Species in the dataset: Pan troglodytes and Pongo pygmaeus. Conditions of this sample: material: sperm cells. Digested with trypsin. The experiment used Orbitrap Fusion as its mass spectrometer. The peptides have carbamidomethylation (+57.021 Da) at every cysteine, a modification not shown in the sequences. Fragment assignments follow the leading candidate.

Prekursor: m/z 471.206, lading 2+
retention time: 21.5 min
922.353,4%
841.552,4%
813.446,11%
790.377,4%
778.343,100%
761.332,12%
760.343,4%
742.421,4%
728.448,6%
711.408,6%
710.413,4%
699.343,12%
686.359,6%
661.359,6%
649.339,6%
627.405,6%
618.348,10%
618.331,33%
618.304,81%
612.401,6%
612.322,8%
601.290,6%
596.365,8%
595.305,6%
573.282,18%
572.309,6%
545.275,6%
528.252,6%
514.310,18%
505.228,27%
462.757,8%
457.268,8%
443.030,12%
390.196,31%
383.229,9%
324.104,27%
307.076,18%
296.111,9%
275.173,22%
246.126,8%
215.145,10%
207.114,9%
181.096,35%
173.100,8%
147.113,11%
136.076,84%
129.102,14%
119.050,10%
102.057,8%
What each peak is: 147.113 y1 +K, 275.173 y3 +GA, 390.196 y4 +N(deam), 505.228 y5 +D, 618.304 y6 +L, 778.343 y7 +C, 324.104 b2 +YC, 129.102 y1-18, 601.290 y6-17, 760.343 y7-18, 296.111 a2, 136.076 Y immonium
Rank 1: YCLDN(deam)GAK
Reliability: almost certain, 99%
Elemental formula: C39H60N10O15S | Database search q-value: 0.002 | Observed mass: 940.397 Da | Residues whose order the peaks leave open: G6-A7